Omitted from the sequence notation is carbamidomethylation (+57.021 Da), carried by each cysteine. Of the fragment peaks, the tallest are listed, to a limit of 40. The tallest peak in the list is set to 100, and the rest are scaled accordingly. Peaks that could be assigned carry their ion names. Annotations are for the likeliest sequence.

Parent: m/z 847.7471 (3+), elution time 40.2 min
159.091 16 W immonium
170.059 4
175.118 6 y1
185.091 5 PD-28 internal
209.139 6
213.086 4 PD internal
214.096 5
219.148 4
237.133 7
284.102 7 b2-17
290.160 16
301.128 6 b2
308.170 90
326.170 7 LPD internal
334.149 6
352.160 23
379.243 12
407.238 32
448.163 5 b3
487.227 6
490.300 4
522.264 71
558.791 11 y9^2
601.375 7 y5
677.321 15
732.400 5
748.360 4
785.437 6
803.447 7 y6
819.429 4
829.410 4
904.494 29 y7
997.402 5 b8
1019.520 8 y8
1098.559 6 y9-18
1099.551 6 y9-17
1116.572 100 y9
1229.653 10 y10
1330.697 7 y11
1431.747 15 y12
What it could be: {"WNM[Oxidation]IDSSFITTLPDTW[Oxidation]AINKR": "strong, 90%"}
Modifications: oxidation on M3 and oxidation on W16 | Mass error: -6.9 ppm | Share of listed intensity explained: 45% | Order not shown by the fragments: W1-N2, I4-F8, A17-K20

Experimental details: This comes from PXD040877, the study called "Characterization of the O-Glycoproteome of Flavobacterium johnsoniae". The sample was taken from Flavobacterium johnsoniae UW101. Recorded for this sample: strain: UW101; material: soluble fraction; extract: SDS-PAGE gel bands, trypsin digest. The proteins had been digested by trypsin. Spectra from Orbitrap Fusion Lumos.